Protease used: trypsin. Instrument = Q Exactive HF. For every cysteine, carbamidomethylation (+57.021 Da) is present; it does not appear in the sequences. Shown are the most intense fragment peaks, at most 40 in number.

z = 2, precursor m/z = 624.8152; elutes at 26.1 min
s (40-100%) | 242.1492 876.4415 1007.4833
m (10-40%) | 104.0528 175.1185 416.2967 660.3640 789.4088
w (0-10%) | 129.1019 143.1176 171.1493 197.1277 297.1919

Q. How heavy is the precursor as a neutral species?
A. The value is 1247.616 Da, the product of (m/z − 1.00728) and 2.

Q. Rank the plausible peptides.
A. AGLMSEEDLKR
Confidence in the match: 0.99

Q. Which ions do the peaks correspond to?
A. 175.1185: y_1; 416.2967: y_3; 660.3640: y_5; 789.4088: y_6; 876.4415: y_7; 1007.4833: y_8; 242.1492: b_3; 104.0528: Imm-M

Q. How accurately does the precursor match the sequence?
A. Compared with the calculated m/z (624.8163), the error amounts to -1.7 ppm.

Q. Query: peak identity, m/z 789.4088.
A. That's y_6 at m/z 789.4088, in other words the last 6 residues (EEDLKR), charge 1+.